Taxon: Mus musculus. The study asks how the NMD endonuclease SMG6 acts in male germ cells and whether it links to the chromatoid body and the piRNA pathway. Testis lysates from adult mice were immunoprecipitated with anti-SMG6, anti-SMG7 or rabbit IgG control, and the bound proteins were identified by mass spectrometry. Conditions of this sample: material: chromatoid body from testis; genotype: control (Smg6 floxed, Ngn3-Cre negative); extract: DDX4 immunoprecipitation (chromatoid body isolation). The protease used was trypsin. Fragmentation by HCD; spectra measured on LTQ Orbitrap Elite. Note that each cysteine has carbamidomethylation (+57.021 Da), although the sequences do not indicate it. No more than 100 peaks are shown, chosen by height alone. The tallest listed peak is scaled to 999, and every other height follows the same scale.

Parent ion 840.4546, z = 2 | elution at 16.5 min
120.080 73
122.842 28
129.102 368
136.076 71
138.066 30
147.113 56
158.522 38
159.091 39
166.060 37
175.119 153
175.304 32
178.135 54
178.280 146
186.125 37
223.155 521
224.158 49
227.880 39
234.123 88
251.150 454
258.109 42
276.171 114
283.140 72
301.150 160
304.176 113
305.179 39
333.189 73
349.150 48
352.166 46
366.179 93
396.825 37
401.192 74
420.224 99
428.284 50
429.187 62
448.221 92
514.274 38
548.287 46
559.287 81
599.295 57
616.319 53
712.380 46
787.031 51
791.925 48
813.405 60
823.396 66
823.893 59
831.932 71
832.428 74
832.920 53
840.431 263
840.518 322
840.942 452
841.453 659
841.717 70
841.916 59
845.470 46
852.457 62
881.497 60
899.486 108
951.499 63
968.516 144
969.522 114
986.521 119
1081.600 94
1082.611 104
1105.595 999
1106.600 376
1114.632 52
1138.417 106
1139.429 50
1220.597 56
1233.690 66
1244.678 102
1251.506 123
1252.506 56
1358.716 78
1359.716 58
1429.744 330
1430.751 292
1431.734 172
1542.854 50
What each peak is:
175.119: y_1
881.497: y_8
968.516: y_9
1081.600: y_10
1244.678: y_11
1358.716: y_12
1429.744: y_13
1542.854: y_14
251.150: b_2
599.295: b_5
712.380: b_6
352.166: y_3-NH3
304.176: b_3-H2O
951.499: b_9-H2O
223.155: a_2
831.932: parent-NH3 2+
349.150: int(ANY)
136.076: immonium Y
224.158: a_2 isotope
305.179: b_3-H2O isotope
832.428: parent-NH3 2+ isotope
969.522: y_9 isotope
1082.611: y_10 isotope
1359.716: y_12 isotope
1430.751: y_13 isotope
Candidate peptides:
  HIANYISGIQTIGHR: secure
Molecular formula: C74H118N24O21
Precursor error: +2.6 ppm
Intensity explained: 32%
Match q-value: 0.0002
Observed mass: 1678.895 Da
Residues whose order the peaks leave open: G8-H14
Likely interfering peptide: VSNFKPGVYAVSVTGR, charge 2, m/z 840.95; its peaks: b_3 301.150, y_3 333.189, b_4 448.221, y_8 852.457, y_11 1105.595, y_12 1233.690